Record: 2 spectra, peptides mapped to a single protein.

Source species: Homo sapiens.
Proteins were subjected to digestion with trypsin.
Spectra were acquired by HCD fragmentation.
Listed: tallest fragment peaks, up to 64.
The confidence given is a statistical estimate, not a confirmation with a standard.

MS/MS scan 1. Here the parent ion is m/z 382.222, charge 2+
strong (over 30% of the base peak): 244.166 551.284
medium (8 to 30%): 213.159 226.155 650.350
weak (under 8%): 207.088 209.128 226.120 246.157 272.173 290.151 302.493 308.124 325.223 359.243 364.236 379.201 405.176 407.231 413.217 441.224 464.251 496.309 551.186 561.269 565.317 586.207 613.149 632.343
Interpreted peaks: 244.166 [y2+], 407.231 [y3+], 464.251 [y4+], 551.284 [y5+], 650.350 [y6+], 213.159 [b2+], 226.155 [y2-H2O+], 632.343 [y6-H2O+], 308.124 [internal SGY], 405.176 [internal SGYP]
Call: LVSGYPK
Estimated confidence: very high
Close rivals: -

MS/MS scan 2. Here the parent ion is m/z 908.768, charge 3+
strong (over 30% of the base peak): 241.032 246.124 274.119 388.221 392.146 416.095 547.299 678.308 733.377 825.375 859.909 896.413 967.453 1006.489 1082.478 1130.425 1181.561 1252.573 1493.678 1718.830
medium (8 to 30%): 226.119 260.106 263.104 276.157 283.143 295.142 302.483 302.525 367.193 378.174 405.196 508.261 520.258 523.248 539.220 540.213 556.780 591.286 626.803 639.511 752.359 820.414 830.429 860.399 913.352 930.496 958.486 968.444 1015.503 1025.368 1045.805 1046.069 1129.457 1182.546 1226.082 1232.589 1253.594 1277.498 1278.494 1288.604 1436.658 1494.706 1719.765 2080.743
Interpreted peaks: 276.157 [y2+], 405.196 [y3+], 591.286 [y4+], 678.308 [y5+], 825.375 [y6+], 896.413 [y7+], 967.453 [y8+], 1082.478 [y9+], 1181.561 [y10+], 1252.573 [y11+], 626.803 [y11++], 1436.658 [y13+], 1493.678 [y14+], 1718.830 [y16+], 859.909 [y16++], 1226.082 [y22++], 274.119 [b2+], 820.414 [b7+], 1006.489 [b8+], 1288.604 [b11+], 246.124 [a2+], 226.119 [internal PQ], 547.299 [internal PIAHQ], 733.377 [internal PIAHQW]
Call: SWPIAHQWPQGPSAVDAAFSWEEK
Estimated confidence: very high
Close rivals: -

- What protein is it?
  Hemopexin (HPX, P02790).

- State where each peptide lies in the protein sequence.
  SWPIAHQWPQGPSAVDAAFSWEEK (294-317), LVSGYPK (337-343).

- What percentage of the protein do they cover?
  Sequence coverage: 31/462 residues, 7%.